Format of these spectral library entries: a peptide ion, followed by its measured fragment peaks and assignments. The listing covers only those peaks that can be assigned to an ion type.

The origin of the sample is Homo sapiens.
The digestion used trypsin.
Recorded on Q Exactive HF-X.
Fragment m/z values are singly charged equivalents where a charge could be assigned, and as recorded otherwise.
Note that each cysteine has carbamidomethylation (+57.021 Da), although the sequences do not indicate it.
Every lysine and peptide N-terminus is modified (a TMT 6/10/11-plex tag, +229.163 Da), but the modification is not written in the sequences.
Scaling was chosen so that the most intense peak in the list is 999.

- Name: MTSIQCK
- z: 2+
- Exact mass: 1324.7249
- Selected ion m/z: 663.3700
101.071 | 28 imm(Q)
104.053 | 32 imm(M)
230.171 | 999 tag ion
333.217 | 94 a1
361.211 | 139 b1
376.277 | 181 y1
434.264 | 27 a2
462.259 | 80 b2
521.297 | 31 a3
531.281 | 29 b3-H2O
536.308 | 135 y2
549.292 | 166 b3
644.365 | 26 b4-H2O
647.342 | 42 y3-NH3
762.439 | 22 a5
777.450 | 46 y4
790.436 | 82 b5
864.484 | 67 y5
965.531 | 95 y6
Match probability: 0.99

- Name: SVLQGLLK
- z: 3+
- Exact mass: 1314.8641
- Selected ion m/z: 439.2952
101.071 | 207 imm(Q)
143.118 | 98 int GL-CO
158.093 | 25 int QG-CO
171.113 | 19 int GL
186.088 | 31 int QG
230.171 | 310 tag ion
242.151 | 14 int LQ
245.184 | 19 y2++
289.208 | 32 a1
317.203 | 280 b1
359.250 | 20 y1-NH3
376.277 | 999 y1
388.277 | 217 a2
398.261 | 46 b2-H2O
416.272 | 909 b2
489.361 | 896 y2
501.361 | 101 a3
529.356 | 648 b3
602.445 | 62 y3
629.420 | 49 a4
657.415 | 254 b4
659.467 | 201 y4
686.442 | 31 a5
697.410 | 67 b5-NH3
714.437 | 538 b5
770.499 | 24 y5-NH3
799.526 | 28 a6
827.522 | 32 b6
Match probability: 0.99

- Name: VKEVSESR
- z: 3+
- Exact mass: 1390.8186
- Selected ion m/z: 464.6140
102.055 | 36 imm(E)
112.087 | 54 imm(R-NH3)
158.093 | 97 y1-NH3
175.119 | 238 y1
230.171 | 429 tag ion
245.125 | 55 y2-NH3
262.152 | 500 y2
301.245 | 55 a1
329.239 | 57 b1
343.752 | 36 b2++
478.226 | 34 y4
577.295 | 53 y5
609.358 | 35 b7++
706.338 | 35 y6
787.546 | 75 a3
815.541 | 212 b3
914.610 | 118 b4
973.651 | 43 a5
983.632 | 46 b5-H2O
1001.642 | 145 b5
1063.597 | 94 y7
1102.691 | 189 a6
1112.674 | 26 b6-H2O
1130.685 | 244 b6
1391.829 | 999 precursor
Match probability: 0.99

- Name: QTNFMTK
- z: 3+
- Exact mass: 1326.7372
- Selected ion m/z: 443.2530
104.053 | 296 imm(M)
120.081 | 999 imm(F)
230.171 | 628 tag ion
330.234 | 114 a1
358.230 | 457 b1
376.277 | 750 y1
431.282 | 64 a2
441.267 | 112 b2-H2O
459.278 | 291 b2
459.313 | 55 y2-H2O
477.325 | 977 y2
545.326 | 173 a3
555.311 | 88 b3-H2O
573.321 | 829 b3
590.355 | 111 y3-H2O
608.366 | 222 y3
692.395 | 245 a4
720.390 | 264 b4
737.424 | 33 y4-H2O
755.434 | 29 y4
Match probability: 0.99

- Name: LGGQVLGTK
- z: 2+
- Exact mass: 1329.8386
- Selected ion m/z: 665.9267
101.071 | 20 imm(Q)
230.171 | 816 tag ion
243.109 | 36 int GGQ
315.260 | 137 a1
342.178 | 15 int GGQV
343.255 | 163 b1
376.277 | 190 y1
400.277 | 52 b2
457.298 | 60 b3
477.325 | 66 y2
534.346 | 204 y3
557.363 | 67 a4
585.357 | 207 b4
647.431 | 152 y4
656.431 | 60 a5
684.426 | 171 b5
746.499 | 64 y5
769.516 | 16 a6
797.510 | 107 b6
854.532 | 52 b7
931.579 | 31 y7
955.579 | 31 b8
988.602 | 116 y8
1330.849 | 999 precursor
Match probability: 0.99